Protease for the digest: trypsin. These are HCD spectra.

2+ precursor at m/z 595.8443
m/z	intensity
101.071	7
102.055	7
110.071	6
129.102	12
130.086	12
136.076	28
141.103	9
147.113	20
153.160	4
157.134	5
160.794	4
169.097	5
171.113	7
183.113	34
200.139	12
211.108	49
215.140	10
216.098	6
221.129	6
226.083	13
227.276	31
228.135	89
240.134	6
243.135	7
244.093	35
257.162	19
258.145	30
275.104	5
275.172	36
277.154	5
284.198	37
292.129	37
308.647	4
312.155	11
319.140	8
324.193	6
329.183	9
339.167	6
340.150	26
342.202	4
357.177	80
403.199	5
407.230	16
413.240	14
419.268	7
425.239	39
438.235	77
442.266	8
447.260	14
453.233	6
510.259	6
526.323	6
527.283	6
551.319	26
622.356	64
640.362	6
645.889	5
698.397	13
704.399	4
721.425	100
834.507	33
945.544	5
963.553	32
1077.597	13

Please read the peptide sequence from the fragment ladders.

Precursor m/z 595.8443 at 2+ works out to 1189.674 Da neutral mass.

y ladder from the C-terminus, baseline water + proton = 19.018:
y1 147.113: +128.095 = K
y2 275.172: +128.059 = Q
y3 438.235: +163.063 = Y
y4 551.319: +113.084 = L/I
y5 622.356: +71.037 = A
y6 721.425: +99.069 = V
y7 834.507: +113.082 = L/I
y8 963.553: +129.046 = E
y9 1077.597: +114.044 = N
The gap from the last y ion to the whole peptide (MH+) is 113.08, which corresponds to L/I

With a proton (1.007) as the starting point, the b ladder from the N-terminus reads:
b2 228.135: +227.128 = a gap (could be A + R, or L/I + N, or Q + V, in either order)
b3 357.177: +129.042 = E
b 640.362: +283.185 = an unresolved gap

The match is LNEIVAIYQK (calculated mass 1189.671 Da). The steps do not tell L from I, so the letters chosen there are not shown by the ladders.

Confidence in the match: high, 99%
Peaks accounted for: y1 at 147.11, y2 at 275.17, y3 at 438.24, y4 at 551.32, y5 at 622.36, y6 at 721.43, y7 at 834.51, y8 at 963.55, y9 at 1077.60, b2 at 228.14, b3 at 357.18, b6 at 640.36, y1-H2O at 129.10, y1-NH3 at 130.09, y2-H2O at 257.16, y2-NH3 at 258.15, y6-NH3 at 704.40, y8-H2O at 945.54, b2-NH3 at 211.11, b3-H2O at 339.17, b3-NH3 at 340.15, b4-NH3 at 453.23, a2 at 200.14, a3 at 329.18, int(VA) at 171.11, int(EI-CO) at 215.14, int(NE-CO) at 216.10, int(NE-H2O) at 226.08, int(EI) at 243.14, int(NE) at 244.09, int(IY) at 277.15, int(IVA) at 284.20, int(YQ) at 292.13, int(EIV-H2O) at 324.19, int(EIV) at 342.20, int(EIVA) at 413.24, int(VAIY) at 447.26, imm(Q) at 101.07, imm(E) at 102.06, imm(Y) at 136.08